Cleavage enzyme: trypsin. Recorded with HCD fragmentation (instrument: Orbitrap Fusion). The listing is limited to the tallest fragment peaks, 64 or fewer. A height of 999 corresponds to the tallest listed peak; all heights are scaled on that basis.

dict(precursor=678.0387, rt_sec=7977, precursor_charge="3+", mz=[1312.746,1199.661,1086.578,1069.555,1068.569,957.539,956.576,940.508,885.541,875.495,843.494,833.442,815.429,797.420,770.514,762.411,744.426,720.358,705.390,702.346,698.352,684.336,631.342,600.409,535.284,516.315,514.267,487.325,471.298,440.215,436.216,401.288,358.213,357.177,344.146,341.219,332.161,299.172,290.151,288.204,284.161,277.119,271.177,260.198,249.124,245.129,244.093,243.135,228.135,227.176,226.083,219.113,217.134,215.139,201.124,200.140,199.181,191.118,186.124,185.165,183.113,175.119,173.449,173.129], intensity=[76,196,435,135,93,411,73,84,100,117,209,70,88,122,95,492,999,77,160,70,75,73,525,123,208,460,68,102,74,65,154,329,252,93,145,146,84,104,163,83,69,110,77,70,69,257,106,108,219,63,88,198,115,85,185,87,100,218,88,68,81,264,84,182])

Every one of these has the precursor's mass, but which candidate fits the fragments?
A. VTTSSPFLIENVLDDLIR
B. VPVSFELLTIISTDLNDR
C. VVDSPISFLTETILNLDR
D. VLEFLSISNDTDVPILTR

A - VTTSSPFLIENVLDDLIR. Count the b and y ions that match: 14 for A, 2 for B, 2 for C and 1 for D.

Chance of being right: 99%
Assigned peaks: 173.13 is a2 | 175.12 is y1 | 183.11 is b2-H2O | 199.18 is internal LI-CO | 201.12 is b2 | 215.14 is internal IE-CO | 217.13 is internal PF-CO | 226.08 is internal EN-H2O | 227.18 is internal LI | 243.14 is internal IE | 244.09 is internal EN | 245.13 is internal PF | 271.18 is y2-NH3 | 284.16 is b3-H2O | 288.20 is y2 | 332.16 is internal SPF | 344.15 is internal LDD | 357.18 is internal IEN | 358.21 is internal PFL | 401.29 is y3 | 471.30 is internal PFLI | 516.32 is y4 | 535.28 is y9-NH3 2+ | 631.34 is y5 | 702.35 is b7-H2O | 720.36 is b7 | 744.43 is y6 | 815.43 is b8-H2O | 833.44 is b8 | 843.49 is y7 | 940.51 is y8-NH3 | 957.54 is y8 | 1068.57 is y9-H2O | 1069.56 is y9-NH3 | 1086.58 is y9 | 1199.66 is y10 | 1312.75 is y11